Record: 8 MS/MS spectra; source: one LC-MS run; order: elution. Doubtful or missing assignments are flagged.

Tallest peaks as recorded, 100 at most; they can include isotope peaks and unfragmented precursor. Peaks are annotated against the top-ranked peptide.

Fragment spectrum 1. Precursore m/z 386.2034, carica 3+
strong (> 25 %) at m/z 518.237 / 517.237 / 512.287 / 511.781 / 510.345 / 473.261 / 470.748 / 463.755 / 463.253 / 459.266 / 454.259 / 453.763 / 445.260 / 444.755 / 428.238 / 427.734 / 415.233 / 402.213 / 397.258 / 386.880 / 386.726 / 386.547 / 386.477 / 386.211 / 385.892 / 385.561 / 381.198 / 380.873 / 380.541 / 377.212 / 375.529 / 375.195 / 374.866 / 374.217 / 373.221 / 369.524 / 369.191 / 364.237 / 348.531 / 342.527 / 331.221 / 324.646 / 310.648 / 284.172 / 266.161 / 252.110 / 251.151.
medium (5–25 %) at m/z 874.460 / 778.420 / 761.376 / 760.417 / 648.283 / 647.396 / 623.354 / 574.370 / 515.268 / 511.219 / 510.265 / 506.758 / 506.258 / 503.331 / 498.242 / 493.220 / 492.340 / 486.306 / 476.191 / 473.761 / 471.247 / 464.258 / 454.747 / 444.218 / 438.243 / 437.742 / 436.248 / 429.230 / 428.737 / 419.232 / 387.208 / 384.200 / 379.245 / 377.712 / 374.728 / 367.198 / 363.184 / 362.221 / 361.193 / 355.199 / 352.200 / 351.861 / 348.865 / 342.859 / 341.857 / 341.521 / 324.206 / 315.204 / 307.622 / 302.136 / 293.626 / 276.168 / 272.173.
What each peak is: no ion series assigned
Match: not identified
Measured neutral mass: 1155.588 Da

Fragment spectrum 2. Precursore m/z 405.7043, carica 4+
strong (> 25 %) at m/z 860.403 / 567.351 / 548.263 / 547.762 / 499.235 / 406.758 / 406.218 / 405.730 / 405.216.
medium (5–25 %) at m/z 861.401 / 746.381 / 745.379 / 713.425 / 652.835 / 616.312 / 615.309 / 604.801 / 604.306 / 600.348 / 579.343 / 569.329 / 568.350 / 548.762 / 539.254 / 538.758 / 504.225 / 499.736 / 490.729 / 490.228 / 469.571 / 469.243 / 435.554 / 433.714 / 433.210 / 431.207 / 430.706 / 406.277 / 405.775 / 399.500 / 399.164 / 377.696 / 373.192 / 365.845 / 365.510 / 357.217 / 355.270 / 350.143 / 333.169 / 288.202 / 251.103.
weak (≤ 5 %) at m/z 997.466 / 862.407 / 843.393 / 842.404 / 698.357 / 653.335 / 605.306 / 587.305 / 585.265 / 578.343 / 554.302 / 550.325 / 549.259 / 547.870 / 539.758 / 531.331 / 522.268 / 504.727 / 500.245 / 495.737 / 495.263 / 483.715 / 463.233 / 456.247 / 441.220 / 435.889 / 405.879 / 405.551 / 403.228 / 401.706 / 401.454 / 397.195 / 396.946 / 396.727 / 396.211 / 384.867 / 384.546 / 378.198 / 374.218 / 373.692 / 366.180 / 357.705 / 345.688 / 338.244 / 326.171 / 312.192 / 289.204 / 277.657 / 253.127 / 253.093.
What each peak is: no ion series assigned
Match: no peptide assigned
Measured neutral mass: 1618.788 Da

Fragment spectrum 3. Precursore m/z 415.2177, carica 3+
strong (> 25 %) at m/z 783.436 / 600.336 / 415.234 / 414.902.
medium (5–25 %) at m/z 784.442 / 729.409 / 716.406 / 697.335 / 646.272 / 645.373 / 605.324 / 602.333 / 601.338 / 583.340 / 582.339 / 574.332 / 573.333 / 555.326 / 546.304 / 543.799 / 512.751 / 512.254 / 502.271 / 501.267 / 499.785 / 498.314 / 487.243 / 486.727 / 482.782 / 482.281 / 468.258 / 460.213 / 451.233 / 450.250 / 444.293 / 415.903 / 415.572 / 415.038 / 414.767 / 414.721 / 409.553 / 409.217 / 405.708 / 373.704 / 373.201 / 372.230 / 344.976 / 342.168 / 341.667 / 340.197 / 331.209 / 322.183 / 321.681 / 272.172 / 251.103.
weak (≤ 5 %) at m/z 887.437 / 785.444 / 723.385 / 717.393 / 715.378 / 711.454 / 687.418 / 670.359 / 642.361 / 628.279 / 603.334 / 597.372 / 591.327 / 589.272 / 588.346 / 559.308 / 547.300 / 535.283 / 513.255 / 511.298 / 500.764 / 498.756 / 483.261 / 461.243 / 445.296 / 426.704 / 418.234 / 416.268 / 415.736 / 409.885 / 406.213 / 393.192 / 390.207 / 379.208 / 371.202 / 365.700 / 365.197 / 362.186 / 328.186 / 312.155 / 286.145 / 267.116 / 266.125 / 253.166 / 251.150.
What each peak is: no ion series assigned
Match: no reliable match
Measured neutral mass: 1242.631 Da

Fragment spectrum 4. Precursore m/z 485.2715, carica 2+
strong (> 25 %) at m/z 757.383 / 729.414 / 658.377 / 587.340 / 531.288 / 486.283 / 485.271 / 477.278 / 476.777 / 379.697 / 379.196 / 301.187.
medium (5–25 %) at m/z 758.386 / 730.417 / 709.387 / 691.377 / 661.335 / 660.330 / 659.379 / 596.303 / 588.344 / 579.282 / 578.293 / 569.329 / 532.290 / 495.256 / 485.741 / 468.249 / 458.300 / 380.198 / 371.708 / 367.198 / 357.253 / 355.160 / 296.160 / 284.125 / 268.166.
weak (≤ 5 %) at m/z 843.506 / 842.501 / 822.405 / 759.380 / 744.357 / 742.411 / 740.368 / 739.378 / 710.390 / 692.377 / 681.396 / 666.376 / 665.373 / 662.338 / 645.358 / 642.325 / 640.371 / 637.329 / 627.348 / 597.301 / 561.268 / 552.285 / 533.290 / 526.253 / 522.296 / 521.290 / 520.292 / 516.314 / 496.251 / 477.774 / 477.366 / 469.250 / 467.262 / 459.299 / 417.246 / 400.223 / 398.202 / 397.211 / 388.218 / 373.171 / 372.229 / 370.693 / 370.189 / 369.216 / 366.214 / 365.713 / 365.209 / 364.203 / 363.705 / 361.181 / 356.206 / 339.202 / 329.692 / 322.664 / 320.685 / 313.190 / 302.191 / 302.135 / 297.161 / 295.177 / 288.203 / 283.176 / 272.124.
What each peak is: y7 2+ (379.20) | y7 (757.38) | y7 2+ iso1 (379.70) | y5 (531.29) | parent 2+ (485.27) | y6 (660.33) | y7 iso1 (758.39) | y7 2+ iso2 (380.20) | y5 iso1 (532.29) | y6 iso1 (661.34) | int(PEG) (284.13) | y3 (361.18) | y7-H2O 2+ (370.19) | int(PEGI) (397.21) | y6-H2O (642.33) | y5 iso2 (533.29) | y7-H2O 2+ iso1 (370.69) | int(PEGIE) (526.25) | y6 iso2 (662.34) | y7-H2O (739.38)
Match: LVPEGIEGR, probability 95%
Mass error: -0.7 ppm | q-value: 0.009 | From protein: Inosine-5'-monophosphate dehydrogenase (guaB, Q1D5W4) | Measured neutral mass: 968.528 Da | Order not shown by the fragments: L1-V2, G5-I6, E7-R9

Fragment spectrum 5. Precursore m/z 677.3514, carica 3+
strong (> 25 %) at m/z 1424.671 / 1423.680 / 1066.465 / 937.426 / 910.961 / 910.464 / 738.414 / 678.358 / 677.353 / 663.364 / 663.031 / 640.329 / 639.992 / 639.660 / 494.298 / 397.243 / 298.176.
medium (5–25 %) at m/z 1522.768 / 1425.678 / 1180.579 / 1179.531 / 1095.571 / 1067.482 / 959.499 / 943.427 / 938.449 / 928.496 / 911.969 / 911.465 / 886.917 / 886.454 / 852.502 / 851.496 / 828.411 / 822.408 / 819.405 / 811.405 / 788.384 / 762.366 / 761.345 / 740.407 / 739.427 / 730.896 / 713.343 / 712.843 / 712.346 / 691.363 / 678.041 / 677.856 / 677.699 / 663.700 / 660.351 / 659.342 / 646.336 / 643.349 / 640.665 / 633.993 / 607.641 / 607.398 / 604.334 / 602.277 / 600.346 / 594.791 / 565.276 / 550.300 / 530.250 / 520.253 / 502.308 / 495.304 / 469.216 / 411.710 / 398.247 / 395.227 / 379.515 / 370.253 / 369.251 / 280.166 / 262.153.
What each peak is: no ion series assigned
Match: unidentified
Measured neutral mass: 2029.032 Da

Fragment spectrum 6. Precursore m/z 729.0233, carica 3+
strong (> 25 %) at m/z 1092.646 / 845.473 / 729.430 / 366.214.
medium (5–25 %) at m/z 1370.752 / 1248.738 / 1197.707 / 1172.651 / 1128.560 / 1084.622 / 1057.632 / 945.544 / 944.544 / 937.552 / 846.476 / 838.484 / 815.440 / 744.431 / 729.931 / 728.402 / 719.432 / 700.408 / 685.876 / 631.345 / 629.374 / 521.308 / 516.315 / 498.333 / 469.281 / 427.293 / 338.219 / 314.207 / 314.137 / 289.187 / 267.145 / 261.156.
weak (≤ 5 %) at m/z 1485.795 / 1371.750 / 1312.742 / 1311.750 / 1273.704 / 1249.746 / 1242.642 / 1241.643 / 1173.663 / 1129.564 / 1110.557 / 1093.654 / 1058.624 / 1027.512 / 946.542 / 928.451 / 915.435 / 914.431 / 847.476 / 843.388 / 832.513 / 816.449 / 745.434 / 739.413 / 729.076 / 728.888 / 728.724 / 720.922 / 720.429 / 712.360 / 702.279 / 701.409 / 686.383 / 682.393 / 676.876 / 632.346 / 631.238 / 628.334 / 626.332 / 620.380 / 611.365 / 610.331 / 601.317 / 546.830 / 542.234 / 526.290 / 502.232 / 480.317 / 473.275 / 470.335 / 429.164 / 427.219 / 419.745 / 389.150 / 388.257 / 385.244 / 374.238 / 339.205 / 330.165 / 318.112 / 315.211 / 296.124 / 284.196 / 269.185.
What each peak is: no ion series assigned
Match: unknown
Measured neutral mass: 2184.048 Da
Part of the spectrum fits: TLVLAMADPTDLVTLDQVAAK/3 at m/z 729.06, with y3 (289.19) | b3 (314.21) | y4 (388.26) | b4 (427.29) | y5 (516.32) | b6 (629.37) | y6 (631.35) | b7 (700.41) | y8 (845.47) | y9 (944.54) | y10 (1057.63) | b11 (1128.56) | y11 (1172.65) | b12 (1241.64) | y12 (1273.70) | y13 (1370.75)

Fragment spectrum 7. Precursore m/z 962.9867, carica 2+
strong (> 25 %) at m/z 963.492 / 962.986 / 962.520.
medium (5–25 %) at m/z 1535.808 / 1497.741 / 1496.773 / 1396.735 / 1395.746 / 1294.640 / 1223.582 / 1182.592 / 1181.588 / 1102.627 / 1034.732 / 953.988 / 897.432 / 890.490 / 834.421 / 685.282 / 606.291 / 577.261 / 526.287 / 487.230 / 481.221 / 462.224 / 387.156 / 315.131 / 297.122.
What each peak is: no ion series assigned
Match: no reliable match
Measured neutral mass: 1923.959 Da

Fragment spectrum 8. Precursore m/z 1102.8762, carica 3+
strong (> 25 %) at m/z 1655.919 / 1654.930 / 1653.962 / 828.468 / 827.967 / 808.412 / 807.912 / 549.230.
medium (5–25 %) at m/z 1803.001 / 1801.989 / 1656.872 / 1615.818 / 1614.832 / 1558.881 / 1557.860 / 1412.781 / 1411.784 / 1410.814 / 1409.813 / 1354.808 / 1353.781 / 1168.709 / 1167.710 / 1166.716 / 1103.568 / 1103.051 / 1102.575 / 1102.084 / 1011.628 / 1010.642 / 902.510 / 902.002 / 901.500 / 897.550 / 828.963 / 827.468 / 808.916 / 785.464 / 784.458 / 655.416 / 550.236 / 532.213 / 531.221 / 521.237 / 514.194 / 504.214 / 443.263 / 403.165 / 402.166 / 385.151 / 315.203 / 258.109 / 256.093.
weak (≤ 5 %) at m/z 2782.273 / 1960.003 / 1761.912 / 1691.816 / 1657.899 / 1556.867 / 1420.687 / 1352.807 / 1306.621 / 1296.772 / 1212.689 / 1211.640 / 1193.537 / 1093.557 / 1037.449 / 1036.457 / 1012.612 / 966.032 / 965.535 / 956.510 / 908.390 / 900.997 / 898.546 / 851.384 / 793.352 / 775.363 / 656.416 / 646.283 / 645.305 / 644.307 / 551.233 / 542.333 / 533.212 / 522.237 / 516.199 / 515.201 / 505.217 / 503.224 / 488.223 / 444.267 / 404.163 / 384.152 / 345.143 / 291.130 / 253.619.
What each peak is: no ion series assigned
Match: unidentified
Measured neutral mass: 3305.607 Da
Part of the spectrum fits: GSEQFPFGGEGVLIELVQAPK/2 at m/z 1101.58, with y3 (315.20) | y4 (443.26) | y5 (542.33) | b5 (549.23) | b6 (646.28) | y6 (655.42) | y7 (784.46) | b7 (793.35) | y11 (1166.72) | y15 (1556.87)

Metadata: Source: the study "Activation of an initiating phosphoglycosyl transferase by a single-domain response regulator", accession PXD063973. Origin (species): Myxococcus xanthus DK 1622. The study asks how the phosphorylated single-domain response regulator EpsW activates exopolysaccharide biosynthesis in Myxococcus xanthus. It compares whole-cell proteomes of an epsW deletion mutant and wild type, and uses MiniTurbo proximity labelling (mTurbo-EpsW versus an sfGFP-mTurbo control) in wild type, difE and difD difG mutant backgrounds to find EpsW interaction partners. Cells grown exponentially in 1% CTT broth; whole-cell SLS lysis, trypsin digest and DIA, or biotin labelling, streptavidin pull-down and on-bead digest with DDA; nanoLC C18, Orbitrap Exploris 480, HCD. Sample conditions: strain: DK1622 background; material: cells. Peptides were generated by digestion with trypsin. Acquisition: HCD on Orbitrap Exploris 480.